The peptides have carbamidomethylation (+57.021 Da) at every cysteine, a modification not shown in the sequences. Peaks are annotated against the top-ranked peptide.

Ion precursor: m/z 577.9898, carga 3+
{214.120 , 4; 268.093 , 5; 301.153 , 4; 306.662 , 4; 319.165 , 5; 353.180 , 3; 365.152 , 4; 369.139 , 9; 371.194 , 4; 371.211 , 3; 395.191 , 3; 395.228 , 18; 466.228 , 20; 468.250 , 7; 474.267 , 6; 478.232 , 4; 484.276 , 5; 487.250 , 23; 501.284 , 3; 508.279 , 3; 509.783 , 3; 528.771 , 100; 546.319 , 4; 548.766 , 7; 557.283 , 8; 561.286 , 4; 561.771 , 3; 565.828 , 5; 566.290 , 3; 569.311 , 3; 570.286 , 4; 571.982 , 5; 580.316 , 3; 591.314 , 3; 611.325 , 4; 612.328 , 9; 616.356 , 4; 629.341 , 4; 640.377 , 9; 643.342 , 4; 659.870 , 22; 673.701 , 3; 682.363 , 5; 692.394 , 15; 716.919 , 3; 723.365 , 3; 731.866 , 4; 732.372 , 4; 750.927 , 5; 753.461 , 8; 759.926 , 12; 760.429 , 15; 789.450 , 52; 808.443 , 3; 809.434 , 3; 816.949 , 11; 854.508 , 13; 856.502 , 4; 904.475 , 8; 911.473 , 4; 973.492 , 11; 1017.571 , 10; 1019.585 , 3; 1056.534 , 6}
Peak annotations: 640.377 [y5] | 753.461 [y6] | 854.508 [y7] | 1017.571 [y8] | 565.828 [y9++] | 616.356 [y10++] | 659.870 [y11++] | 759.926 [y13++] | 816.949 [y14++] | 214.120 [b2] | 301.153 [b3] | 750.927 [y13-H2O++] | 808.443 [y14-NH3++] | 571.982 [prec-H2O+++] | 760.429 [y13++ isotope]
Potential peptides:
1. VNSISTIYTLDIHKK: very high
Mods: none; Matched intensity: 23%; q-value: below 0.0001

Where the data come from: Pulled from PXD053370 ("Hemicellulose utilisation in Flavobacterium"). The sample was prepared from Flavobacterium sp. F52. Conditions of this sample: strain: DSM2064 (UW101); material: whole cells; medium: minimal A medium with xyloglucan. Proteins were proteolysed with trypsin. Note that the instrument was Orbitrap Fusion.